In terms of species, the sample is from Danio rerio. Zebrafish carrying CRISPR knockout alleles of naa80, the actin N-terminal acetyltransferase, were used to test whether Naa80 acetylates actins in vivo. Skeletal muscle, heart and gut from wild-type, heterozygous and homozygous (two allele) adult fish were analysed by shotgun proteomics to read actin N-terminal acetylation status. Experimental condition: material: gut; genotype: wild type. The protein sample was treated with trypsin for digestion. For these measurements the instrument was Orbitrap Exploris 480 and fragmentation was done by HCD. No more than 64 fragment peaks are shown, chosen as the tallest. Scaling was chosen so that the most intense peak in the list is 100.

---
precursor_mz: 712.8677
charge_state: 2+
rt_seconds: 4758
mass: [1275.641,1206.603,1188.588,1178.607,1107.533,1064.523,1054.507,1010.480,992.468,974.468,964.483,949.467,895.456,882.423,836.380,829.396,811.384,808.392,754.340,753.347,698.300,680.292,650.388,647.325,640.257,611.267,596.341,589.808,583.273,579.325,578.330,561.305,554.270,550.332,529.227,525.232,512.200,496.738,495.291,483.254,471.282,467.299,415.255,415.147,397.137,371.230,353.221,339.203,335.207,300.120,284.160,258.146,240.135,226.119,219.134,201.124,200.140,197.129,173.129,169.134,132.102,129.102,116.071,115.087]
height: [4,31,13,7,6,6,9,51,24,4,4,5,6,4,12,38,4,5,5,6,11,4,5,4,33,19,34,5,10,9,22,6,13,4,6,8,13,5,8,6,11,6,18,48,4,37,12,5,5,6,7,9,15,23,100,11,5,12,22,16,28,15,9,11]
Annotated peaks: y1 = 132.102 | y2 = 219.134 | y4 = 415.255 | y8 = 829.396 | y10 = 1054.507 | b2 = 258.146 | b3 = 371.230 | b5 = 596.341 | b8 = 895.456 | b9 = 1010.480 | b10 = 1107.533 | b10^2 = 554.270 | b11 = 1206.603 | b12^2 = 647.325 | y2-18 = 201.124 | y8-18 = 811.384 | b2-18 = 240.135 | b3-18 = 353.221 | b5-18 = 578.330 | b9-18 = 992.468 | b9-18^2 = 496.738 | b11-18 = 1188.588 | a11 = 1178.607 | int. PV-28 = 169.134 | int. PV = 197.129 | int. PQ = 226.119 | int. PVS = 284.160 | int. PSD = 300.120 | int. LPQ = 339.203 | int. PSDD = 415.147 | int. KLPQ = 467.299 | int. PSDDP = 512.200 | int. PQPSD = 525.232 | int. PSDDPV = 611.267 | int. PQPSDD = 640.257
Putative peptide: EKLPQPSDDPVSL
Assignment confidence: 99%
Calculated monoisotopic mass: 1423.7195 Da
Explained intensity: 77%
Cleavages seen: 8 of 12
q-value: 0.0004
Protein: Glutathione peroxidase (gpx1a, A0A8M1N370)
Observed mass: 1423.721 Da